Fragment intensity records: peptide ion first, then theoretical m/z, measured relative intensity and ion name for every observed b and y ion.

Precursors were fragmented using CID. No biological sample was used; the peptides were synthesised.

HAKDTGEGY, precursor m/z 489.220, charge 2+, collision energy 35
-----
182.0812;0.351 <y1>
209.1033;0.239 <b2>
239.1026;0.234 <y2>
277.1401;0.019 <b5 2+>
305.6508;0.082 <b6 2+>
337.1983;0.064 <b3>
368.1452;0.142 <y3>
370.1721;0.465 <b7 2+>
385.1718;0.292 <y7 2+>
398.6828;1.000 <b8 2+>
425.1667;0.140 <y4>
452.2252;0.109 <b4>
526.2144;0.105 <y5>
553.2729;0.082 <b5>
610.2944;0.228 <b6>
641.2413;0.066 <y6>
739.3369;0.365 <b7>
769.3363;0.296 <y7>
796.3584;0.198 <b8>
840.3734;0.135 <y8>
-----

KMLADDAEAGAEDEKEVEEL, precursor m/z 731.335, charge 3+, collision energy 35
-----
260.1427;0.013 <b2>
261.1445;0.027 <y2>
280.1490;0.006 <b5 2+>
373.1811;0.025 <b7 2+>
373.2268;0.025 <b3>
390.1871;0.069 <y3>
438.2215;0.027 <y7 2+>
444.2639;0.036 <b4>
473.2209;0.040 <b9 2+>
489.2555;0.083 <y4>
495.7349;0.022 <y8 2+>
537.2502;0.042 <b11 2+>
559.2908;0.027 <b5>
560.2562;0.087 <y9 2+>
601.7715;0.153 <b12 2+>
618.2981;0.195 <y5>
624.2855;0.038 <y11 2+>
659.8041;0.111 <y12 2+>
674.3178;0.125 <b6>
724.3254;0.065 <y13 2+>
745.3549;0.019 <b7>
746.3931;0.038 <y6>
759.8439;0.021 <y14 2+>
787.8538;0.082 <b15 2+>
817.3574;0.023 <y15 2+>
852.3751;0.224 <b16 2+>
874.3975;0.041 <b8>
875.4357;0.034 <y7>
901.9093;0.577 <b17 2+>
910.3894;0.033 <y17 2+>
945.4346;0.042 <b9>
966.4306;1.000 <b18 2+>
966.9315;1.000 <y18 2+>
990.4626;0.049 <y8>
1002.4561;0.030 <b10>
1030.9519;0.947 <b19 2+>
1032.4517;0.356 <y19 2+>
1073.4932;0.015 <b11>
1119.5052;0.065 <y9>
1190.5424;0.008 <y10>
1202.5358;0.020 <b12>
1317.5627;0.003 <b13>
1318.6008;0.002 <y12>
1446.6053;0.005 <b14>
-----

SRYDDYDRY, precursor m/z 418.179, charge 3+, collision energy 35
-----
169.5948;0.001 <y2 2+>
182.0812;0.054 <y1>
204.1055;0.002 <b3 2+>
227.1082;0.057 <y3 2+>
244.1404;0.083 <b2>
261.6190;0.058 <b4 2+>
308.6399;0.404 <y4 2+>
319.1324;0.365 <b5 2+>
338.1823;0.145 <y2>
366.1534;0.053 <y5 2+>
400.6641;0.587 <b6 2+>
407.2037;0.029 <b3>
453.2092;1.000 <y3>
458.1776;0.041 <b7 2+>
505.1985;0.064 <y7 2+>
522.2307;0.091 <b4>
536.2281;0.112 <b8 2+>
583.2491;0.003 <y8 2+>
616.2725;0.243 <y4>
637.2576;0.271 <b5>
731.2995;0.018 <y5>
800.3210;0.006 <b6>
846.3264;0.001 <y6>
-----